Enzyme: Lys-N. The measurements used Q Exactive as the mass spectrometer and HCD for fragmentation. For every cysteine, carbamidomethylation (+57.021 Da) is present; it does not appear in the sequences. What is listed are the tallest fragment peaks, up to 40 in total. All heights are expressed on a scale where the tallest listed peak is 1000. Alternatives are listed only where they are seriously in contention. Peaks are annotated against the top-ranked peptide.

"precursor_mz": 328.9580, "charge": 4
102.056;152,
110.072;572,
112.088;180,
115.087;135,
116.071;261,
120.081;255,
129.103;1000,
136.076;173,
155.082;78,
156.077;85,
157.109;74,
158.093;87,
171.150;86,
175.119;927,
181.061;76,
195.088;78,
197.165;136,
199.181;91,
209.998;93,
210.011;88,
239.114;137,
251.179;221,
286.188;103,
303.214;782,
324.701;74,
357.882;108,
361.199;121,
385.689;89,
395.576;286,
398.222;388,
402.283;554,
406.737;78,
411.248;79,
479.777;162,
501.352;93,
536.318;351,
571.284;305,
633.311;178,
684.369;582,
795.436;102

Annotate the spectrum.
y1: 175.119
y2: 303.214
y3: 402.283
b7-NH3 2+: 398.222
y9 2+: 536.318
y10 3+: 395.576
y4 2+: 251.179
imm. R-NH3: 112.088
y8 2+: 479.777
imm. E: 102.056
y9 3+: 357.882
y2-NH3: 286.188
b7-NH3: 795.436
y4: 501.352
y1-NH3: 158.093
b7 2+: 406.737
precursor-NH3 4+: 324.701
y1-H2O: 157.109

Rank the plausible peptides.
KLIREGDVVKR
Estimated confidence: 99%

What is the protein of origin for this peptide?
AAA domain-containing protein (A0A1I8GVT8), residues 1629 to 1639; the same sequence is also encoded elsewhere (other genes: 6).

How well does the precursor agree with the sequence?
The computed m/z is 328.9569; the error is therefore +3.2 ppm.

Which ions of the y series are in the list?
y1, y2, y3, y4, y8, y9 and y10.

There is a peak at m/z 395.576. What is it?
The peak at m/z 395.576 comes from y10 3+, that is, the last 10 residues (LIREGDVVKR), charge 3+.